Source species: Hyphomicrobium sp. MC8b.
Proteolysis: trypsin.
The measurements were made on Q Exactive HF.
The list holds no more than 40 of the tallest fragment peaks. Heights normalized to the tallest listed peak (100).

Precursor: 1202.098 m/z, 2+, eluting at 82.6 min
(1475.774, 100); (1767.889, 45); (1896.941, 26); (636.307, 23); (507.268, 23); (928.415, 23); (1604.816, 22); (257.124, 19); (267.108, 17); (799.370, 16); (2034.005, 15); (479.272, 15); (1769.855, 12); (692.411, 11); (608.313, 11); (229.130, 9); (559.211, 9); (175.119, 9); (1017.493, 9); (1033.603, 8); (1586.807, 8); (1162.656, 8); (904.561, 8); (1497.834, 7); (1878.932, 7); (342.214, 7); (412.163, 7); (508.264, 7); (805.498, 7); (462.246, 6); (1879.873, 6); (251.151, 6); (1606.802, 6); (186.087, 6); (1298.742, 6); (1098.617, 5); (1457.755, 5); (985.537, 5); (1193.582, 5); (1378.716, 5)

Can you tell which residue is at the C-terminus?
Arginine, i.e. R.

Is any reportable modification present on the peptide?
No modification to report.

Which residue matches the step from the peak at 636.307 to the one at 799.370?
A gap of 163.063 fits tyrosine (Y), residue mass 163.063.

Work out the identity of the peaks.
y1 175.119 | y6 692.411 | y7 805.498 | y8 904.561 | y9 1033.603 | y10 1162.656 | y12 1378.716 | y13 1475.774 | y14 1604.816 | y15 1767.889 | y16 1896.941 | y17 2034.005 | y17(2+) 1017.493 | b6 507.268 | b7 636.307 | b8 799.370 | b9 928.415 | y13-H2O 1457.755 | y14-H2O 1586.807 | y16-H2O 1878.932 | y16-NH3 1879.873 | a6 479.272 | a7 608.313 | precursor-NH3(2+) 1193.582 | int HE 267.108 | int HEYE 559.211

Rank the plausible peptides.
1. GAAAVHEYEPSEEEVLGFLLSR (secure, 99%)

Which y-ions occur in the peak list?
y1, y6, y7, y8, y9, y10, y12, y13, y14, y15, y16 and y17.

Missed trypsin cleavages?
It has none.